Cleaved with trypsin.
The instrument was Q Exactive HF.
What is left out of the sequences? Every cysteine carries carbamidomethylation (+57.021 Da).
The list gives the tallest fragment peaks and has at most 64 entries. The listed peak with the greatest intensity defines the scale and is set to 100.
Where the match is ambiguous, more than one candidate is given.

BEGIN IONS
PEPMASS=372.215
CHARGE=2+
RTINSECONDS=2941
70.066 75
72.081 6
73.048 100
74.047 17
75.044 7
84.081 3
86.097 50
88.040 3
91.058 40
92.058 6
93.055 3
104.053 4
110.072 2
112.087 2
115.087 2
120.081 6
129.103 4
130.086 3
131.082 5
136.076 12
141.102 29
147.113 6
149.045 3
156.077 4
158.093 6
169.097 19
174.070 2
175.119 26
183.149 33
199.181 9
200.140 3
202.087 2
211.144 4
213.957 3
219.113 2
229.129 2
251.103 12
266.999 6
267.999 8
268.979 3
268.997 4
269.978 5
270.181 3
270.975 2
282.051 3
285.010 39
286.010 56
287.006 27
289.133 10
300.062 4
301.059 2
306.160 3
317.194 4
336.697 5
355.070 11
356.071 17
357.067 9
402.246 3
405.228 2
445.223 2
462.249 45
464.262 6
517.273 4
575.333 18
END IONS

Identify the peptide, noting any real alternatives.
1) APIGVMR, 99%

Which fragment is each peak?
imm(P) 70.066
imm(V) 72.081
imm(L/I) 86.097
imm(M) 104.053
imm(R-17) 112.087
a2 141.102
y1-17 158.093
b2 169.097
y1 175.119
internal-IGV 270.181
y2-17 289.133
y2 306.160
y6^2 336.697
y3 405.228
y4-17 445.223
y4 462.249
y5 575.333